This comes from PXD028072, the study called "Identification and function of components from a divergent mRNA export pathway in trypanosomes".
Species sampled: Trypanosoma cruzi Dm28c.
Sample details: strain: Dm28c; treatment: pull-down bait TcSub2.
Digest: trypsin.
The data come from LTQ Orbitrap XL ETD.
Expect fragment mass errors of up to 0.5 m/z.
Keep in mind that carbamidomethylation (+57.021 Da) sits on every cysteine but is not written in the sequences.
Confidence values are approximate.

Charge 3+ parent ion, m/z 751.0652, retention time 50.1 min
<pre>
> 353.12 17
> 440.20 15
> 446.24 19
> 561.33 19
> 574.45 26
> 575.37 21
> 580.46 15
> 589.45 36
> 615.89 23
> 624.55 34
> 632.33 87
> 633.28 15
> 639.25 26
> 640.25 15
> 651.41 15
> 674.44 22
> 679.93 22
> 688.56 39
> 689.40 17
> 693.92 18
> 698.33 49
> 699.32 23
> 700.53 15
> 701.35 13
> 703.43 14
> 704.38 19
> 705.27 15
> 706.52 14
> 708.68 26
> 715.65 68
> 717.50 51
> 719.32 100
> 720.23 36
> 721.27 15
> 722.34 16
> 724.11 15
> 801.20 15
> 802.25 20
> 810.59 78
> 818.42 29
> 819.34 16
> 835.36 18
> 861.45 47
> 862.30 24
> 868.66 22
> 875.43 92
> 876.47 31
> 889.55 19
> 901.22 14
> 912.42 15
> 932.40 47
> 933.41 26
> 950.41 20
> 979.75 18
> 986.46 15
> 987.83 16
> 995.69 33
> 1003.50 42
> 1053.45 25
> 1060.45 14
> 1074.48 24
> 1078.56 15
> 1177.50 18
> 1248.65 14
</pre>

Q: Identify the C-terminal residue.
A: Lysine (K)

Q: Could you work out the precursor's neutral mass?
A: It comes to 2250.174 Da, via (m/z − 1.00728) × 3.

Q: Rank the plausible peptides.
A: YLSEKETVQVAQGVSGTVLDK
Estimated probability: 0.99

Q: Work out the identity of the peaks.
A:
589.45: b10++
615.89: b11-H2O++
632.33: y6
633.28: y6 iso1
651.41: y13++
679.93: b12-H2O++
717.50: b13++
719.32: y7
720.23: y7 iso1
722.34: a6
810.59: b15++
818.42: y8
819.34: y8 iso1
875.43: y9
876.47: y9 iso1
889.55: b17++
932.40: b8-H2O
950.41: b8
986.46: b19-H2O++ or y10-NH3
987.83: y19++
995.69: b19++
1003.50: y10
1060.45: b9-H2O
1074.48: y11
1078.56: b9
1177.50: b10
1248.65: b11

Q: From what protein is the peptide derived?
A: Inosine-5'-monophosphate dehydrogenase (TCDM_09871, V5BDG8), residues 424 to 444.